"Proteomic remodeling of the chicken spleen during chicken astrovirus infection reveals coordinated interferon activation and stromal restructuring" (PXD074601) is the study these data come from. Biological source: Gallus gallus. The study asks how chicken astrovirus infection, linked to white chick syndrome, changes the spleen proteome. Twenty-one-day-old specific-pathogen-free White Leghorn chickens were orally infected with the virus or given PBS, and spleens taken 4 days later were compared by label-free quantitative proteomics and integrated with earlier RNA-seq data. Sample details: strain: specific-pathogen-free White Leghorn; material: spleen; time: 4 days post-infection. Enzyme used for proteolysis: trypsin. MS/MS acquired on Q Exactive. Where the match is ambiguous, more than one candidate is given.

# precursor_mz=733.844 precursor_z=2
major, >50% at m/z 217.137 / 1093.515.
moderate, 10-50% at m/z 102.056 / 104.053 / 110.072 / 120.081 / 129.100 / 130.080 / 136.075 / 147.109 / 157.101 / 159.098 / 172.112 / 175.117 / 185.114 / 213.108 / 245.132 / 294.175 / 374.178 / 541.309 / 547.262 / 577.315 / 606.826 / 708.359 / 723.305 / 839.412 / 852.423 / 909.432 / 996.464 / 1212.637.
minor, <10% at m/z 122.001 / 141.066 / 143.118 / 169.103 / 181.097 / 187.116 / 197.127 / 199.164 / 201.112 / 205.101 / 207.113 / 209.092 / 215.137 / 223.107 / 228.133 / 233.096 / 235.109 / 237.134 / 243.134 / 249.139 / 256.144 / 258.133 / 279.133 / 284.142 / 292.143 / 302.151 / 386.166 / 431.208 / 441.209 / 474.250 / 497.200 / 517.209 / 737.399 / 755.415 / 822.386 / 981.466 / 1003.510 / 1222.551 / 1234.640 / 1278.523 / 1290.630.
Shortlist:
- MLEPSSNMPWFK	99%
Mods: none | Molecular formula: C67H99N15O18S2 | Matched intensity: 46% | Bond coverage: 6 of 11 | Precursor neutral mass: 1465.673 Da | Stretches of unproven order: M1-L2, S6-N7, P9-K12
Ion assignments:
  217.137 a2+
  1093.515 y9+
  577.315 y4+
  120.081 F immonium
  245.132 b2+
  104.053 M immonium
  996.464 y8+
  547.262 y9++
  708.359 y5+
  909.432 y7+
  102.056 E immonium
  374.178 b3+
  284.142 int(PW)
  1222.551 y10+
  243.134 int(LE)
  517.209 int(PSSNM)
  256.144 int(PW-CO)
  386.166 int(PSSN)
  431.208 int(PWF)